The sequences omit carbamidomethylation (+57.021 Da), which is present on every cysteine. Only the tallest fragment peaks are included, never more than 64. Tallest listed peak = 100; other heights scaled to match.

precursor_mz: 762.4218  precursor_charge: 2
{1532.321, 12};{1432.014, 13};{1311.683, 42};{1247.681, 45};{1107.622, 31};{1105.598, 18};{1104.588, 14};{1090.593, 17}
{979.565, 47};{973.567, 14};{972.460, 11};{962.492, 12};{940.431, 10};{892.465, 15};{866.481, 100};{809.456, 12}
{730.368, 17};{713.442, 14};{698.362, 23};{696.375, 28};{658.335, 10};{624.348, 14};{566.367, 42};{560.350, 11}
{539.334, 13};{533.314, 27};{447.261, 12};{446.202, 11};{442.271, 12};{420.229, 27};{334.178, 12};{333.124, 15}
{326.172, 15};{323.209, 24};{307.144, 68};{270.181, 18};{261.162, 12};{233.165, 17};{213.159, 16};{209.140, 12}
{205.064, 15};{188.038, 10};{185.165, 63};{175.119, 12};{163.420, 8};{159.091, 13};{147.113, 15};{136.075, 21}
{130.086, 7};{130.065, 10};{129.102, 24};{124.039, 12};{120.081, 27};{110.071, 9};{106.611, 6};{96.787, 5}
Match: LVGM(+15.99)QLGLYLICK [99%]
Error: +2.6 ppm
Explained intensity: 60%
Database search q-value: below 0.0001
Source protein: Rhoptry neck protein 2 (RON2, B6KV60)
Fragment assignments:
- 147.113: y1
- 307.144: y2
- 420.229: y3
- 533.314: y4
- 696.375: y5
- 809.456: y6
- 866.481: y7
- 979.565: y8
- 1107.622: y9
- 1311.683: y11
- 213.159: b2
- 270.181: b3
- 129.102: y1-H2O
- 130.086: y1-NH3
- 1090.593: y9-NH3
- 1247.681: y11-CH4SO
- 698.362: b7-NH3
- 185.165: a2
- 205.064: internal-GM(+15.99)
- 333.124: internal-GM(+15.99)Q
- 334.178: internal-GLY
- 447.261: internal-LGLY
- 136.075: imm. Y

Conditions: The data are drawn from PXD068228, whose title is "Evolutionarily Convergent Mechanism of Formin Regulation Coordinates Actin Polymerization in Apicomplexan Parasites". The analysed material came from Toxoplasma gondii ME49. Experimental condition: strain: ME49; extract: in-gel tryptic digest. Digestion protease: trypsin. Measured on Orbitrap Eclipse.